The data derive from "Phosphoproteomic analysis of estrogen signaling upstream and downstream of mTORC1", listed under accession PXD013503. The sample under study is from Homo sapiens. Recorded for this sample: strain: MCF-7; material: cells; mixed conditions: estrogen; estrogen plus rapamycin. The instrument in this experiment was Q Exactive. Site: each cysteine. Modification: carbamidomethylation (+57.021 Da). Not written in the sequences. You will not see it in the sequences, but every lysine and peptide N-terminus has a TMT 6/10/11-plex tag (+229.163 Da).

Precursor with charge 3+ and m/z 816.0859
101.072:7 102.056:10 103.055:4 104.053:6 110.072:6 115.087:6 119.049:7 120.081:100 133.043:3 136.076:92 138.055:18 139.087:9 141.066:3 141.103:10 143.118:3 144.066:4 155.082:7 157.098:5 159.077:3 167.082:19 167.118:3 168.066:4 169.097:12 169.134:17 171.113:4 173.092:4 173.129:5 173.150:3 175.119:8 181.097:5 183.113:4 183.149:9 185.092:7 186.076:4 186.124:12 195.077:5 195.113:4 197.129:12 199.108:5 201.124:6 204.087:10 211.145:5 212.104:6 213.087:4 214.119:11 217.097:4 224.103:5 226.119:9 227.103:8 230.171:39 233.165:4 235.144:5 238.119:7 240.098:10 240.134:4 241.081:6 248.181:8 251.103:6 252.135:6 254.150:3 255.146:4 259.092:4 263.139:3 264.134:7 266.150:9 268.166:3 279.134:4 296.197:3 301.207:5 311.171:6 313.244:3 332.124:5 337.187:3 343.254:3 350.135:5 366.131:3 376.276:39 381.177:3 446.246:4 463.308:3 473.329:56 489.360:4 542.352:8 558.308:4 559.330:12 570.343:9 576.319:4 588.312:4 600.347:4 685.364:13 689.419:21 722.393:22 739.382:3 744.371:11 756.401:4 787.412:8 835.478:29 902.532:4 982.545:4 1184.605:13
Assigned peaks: {"imm. E": 102.056, "imm. F": 120.081, "imm. Y": 136.076, "int(SL-CO)": 173.129, "int(SL-H2O)": 183.113, "int(VN-CO)": 186.124, "int(SL)": 201.124, "int(VN)": 214.119, "whole tag": 230.171, "int(YV-CO)": 235.144, "int(YV)": 263.139, "int(FSD-H2O)": 332.124, "int(FSD)": 350.135, "int(SDY)": 366.131, "y1": 376.276, "b2": 446.246, "y2": 473.329, "y3-H3PO4": 542.352, "b3": 559.330, "y4-H3PO4": 689.419, "b4": 722.393, "b5": 835.478, "y6-H3PO4": 902.532, "b6": 982.545, "b8": 1184.605}
Match: ESLYLFSDYVNVFS[Phospho]PK (high, 99%)
PTMs: phosphorylation on S14
Error: +3.4 ppm
Matched intensity: 52%
Source protein: Zinc finger protein 484 (ZNF484, Q5JVG2)
Location: 248-263
Organism: Homo sapiens
Precursor neutral mass: 2445.236 Da